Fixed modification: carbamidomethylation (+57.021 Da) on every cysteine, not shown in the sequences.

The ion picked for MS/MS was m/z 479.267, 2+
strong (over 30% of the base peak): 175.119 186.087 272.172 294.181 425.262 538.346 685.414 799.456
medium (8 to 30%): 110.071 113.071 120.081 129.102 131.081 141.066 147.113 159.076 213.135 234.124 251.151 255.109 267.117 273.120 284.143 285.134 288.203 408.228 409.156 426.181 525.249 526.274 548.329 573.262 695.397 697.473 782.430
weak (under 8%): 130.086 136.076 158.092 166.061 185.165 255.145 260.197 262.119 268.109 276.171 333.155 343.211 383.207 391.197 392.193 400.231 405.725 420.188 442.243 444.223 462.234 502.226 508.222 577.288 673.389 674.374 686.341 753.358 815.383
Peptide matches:
1) GTNFIHLR, probability 99%
Modified residues: none
Molecular formula: C43H68N14O11
Intensity explained: 50%
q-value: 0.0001
Residues whose order the peaks leave open: G1-T2
Ion assignments:
425.262 y3
538.346 y4
799.456 y6
175.119 y1
685.414 y5
120.081 imm F
131.081 a2
141.066 b2-H2O
110.071 imm H
288.203 y2
159.076 b2
234.124 int NF-CO
273.120 b3
255.109 b3-H2O
782.430 y6-NH3
251.151 int IH
343.211 y5++
392.193 a4
262.119 int NF
158.092 y1-NH3
383.207 b7-H2O++
420.188 b4
400.231 y6++
442.243 y7-NH3++

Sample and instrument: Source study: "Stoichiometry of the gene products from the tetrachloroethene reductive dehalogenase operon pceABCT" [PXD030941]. The specimen is from Dehalobacter restrictus. The sample was digested using trypsin. Recorded with HCD fragmentation (instrument: Orbitrap Exploris 480).